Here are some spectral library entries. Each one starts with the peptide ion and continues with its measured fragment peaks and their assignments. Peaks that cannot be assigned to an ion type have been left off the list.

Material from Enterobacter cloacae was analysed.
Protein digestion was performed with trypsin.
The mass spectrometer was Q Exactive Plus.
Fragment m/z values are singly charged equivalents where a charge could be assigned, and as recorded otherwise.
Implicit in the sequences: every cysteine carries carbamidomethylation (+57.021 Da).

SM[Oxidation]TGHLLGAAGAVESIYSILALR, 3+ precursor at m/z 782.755
(171.114 2) <int. LG>
(173.129 3) <int. SI-28>
(175.120 10) <y(1)>
(200.103 2) <int. GAA>
(201.124 4) <int. SI>
(228.135 2) <int. GAV>
(229.119 5) <int. VE>
(271.177 2) <y(2)-17>
(288.204 6) <y(2)>
(298.140 7) <int. VES-18>
(316.152 2) <int. VES>
(342.213 2) <y(3)-17>
(359.241 14) <y(3)>
(364.189 2) <int. SIY>
(469.235 2) <b(10)-18^2>
(472.326 15) <y(4)>
(530.205 3) <b(5)>
(585.410 13) <y(5)>
(615.296 2) <a(6)>
(643.289 6) <b(6)>
(647.325 2) <b(14)-18^2>
(672.442 39) <y(6)>
(756.373 9) <b(7)>
(813.395 5) <b(8)>
(817.489 3) <y(7)-18>
(835.506 100) <y(7)>
(856.441 2) <a(9)>
(884.432 18) <b(9)>
(927.473 3) <a(10)>
(948.597 18) <y(8)>
(955.470 18) <b(10)>
(984.493 6) <a(11)>
(994.481 12) <b(11)-18>
(1012.491 49) <b(11)>
(1019.528 6) <b(12)-64>
(1035.621 51) <y(9)>
(1055.533 14) <a(12)>
(1065.520 10) <b(12)-18>
(1083.527 79) <b(12)>
(1146.652 7) <y(10)-18>
(1154.605 2) <a(13)>
(1164.665 54) <y(10)>
(1182.596 18) <b(13)>
(1263.732 12) <y(11)>
(1311.645 9) <b(14)>
(1380.661 17) <b(15)-18>
(1398.675 4) <b(15)>
(1493.753 2) <b(16)-18>
Conf.: 99%

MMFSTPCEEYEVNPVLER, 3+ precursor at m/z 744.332
(175.119 24) <y(1)>
(235.094 14) <a(2)>
(263.089 19) <b(2)>
(304.165 6) <y(2)>
(387.133 12) <int. PCE>
(410.158 6) <b(3)>
(417.248 13) <y(3)>
(516.180 26) <int. PCEE>
(516.317 17) <y(4)>
(613.369 100) <y(5)>
(679.244 7) <int. PCEEY>
(710.395 9) <y(6)-17>
(826.482 44) <y(7)>
(955.526 39) <y(8)>
(1118.589 25) <y(9)>
(1247.648 9) <y(10)>
(1376.688 5) <y(11)>
Conf.: 99%